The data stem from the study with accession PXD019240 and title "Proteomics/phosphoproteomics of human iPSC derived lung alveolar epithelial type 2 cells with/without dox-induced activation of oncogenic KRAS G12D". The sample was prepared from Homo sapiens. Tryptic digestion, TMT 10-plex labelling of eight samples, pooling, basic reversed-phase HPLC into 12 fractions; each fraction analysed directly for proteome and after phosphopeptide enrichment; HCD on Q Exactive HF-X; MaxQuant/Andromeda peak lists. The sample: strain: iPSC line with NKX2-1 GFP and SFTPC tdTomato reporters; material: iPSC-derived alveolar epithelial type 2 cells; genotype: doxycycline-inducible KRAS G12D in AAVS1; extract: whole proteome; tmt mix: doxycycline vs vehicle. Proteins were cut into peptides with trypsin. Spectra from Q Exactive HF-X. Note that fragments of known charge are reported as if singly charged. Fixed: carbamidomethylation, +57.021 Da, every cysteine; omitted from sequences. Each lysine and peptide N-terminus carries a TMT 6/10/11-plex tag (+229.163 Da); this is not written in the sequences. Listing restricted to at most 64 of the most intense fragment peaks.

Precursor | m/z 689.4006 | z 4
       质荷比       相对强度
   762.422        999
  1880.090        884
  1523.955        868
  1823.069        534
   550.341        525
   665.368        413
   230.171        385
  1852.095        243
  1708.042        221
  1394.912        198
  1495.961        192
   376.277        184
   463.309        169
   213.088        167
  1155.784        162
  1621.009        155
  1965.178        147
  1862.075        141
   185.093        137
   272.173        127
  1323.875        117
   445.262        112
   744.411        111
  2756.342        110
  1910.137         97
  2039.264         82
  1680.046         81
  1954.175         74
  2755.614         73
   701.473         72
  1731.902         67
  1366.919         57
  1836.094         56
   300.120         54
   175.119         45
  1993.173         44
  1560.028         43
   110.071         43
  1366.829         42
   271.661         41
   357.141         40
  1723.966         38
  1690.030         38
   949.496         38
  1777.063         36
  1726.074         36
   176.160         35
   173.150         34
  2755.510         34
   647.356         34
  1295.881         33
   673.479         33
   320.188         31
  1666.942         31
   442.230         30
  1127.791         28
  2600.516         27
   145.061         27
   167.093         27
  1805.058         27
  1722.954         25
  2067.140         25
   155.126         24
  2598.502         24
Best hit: NKPKPAAEPSN[+0.9840]GIPDSSK - fairly high
Mass error: -0.1 ppm | Intensity explained: 83% | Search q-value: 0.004 | From protein: Spermatogenesis-associated serine-rich protein 2 (SPATS2, Q86XZ4) | Position in protein: 94-111 | Observed mass: 2753.573 Da
What each peak is: 185.093 [int(PS)] | 213.088 [int(PD)] | 230.171 [cleaved tag] | 300.120 [int(PSN[+0.9840])] | 357.141 [int(PSN[+0.9840]G)] | 376.277 [y1] | 463.309 [y2] | 550.341 [y3] | 647.356 [y4-H2O] | 665.368 [y4] | 673.479 [a2] | 701.473 [b2] | 744.411 [y5-H2O] | 762.422 [y5] | 1127.791 [a4] | 1155.784 [b4] | 1295.881 [a6] | 1323.875 [b6] | 1366.919 [a7] | 1394.912 [b7] | 1495.961 [a8] | 1523.955 [b8] | 1621.009 [b9] | 1680.046 [a10] | 1690.030 [b10-H2O] | 1708.042 [b10] | 1805.058 [b11-H2O] | 1823.069 [b11] | 1852.095 [a12] | 1862.075 [b12-H2O] | 1880.090 [b12] | 1965.178 [a13] | 1993.173 [b13]